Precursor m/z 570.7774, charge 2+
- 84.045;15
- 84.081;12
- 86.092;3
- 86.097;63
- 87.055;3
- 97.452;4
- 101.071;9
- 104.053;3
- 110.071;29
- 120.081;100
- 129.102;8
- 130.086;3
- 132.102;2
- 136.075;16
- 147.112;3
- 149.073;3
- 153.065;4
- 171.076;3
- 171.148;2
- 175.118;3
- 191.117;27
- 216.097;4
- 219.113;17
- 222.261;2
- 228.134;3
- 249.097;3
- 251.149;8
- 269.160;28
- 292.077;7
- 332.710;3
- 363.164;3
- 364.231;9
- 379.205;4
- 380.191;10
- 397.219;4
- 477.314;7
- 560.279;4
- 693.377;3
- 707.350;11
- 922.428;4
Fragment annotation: 132.102: y1, 269.160: y2, 397.219: y3, 560.279: y4, 707.350: y5, 219.113: b2, 251.149: y2-H2O, 379.205: y3-H2O, 380.191: y3-NH3, 191.117: a2, 216.097: internal TN, 363.164: internal TNF, 84.045: Q-NH3 immonium, 86.097: L/I immonium, 87.055: N immonium, 101.071: Q immonium, 110.071: H immonium, 120.081: F immonium, 136.075: Y immonium
First choice: FATNFYQHL
Probability: 99%
Calculated mass: 1139.5400 Da | Precursor error: +0.2 ppm | Matched intensity: 80% | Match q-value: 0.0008 | Measured neutral mass: 1139.540 Da | Peptide ends: one end was not made by the enzyme | Order not fixed by the main ion series: F1-A2, T3-N4

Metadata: Digestion was done with trypsin. The mass spectrometer used for acquisition was Q Exactive Plus.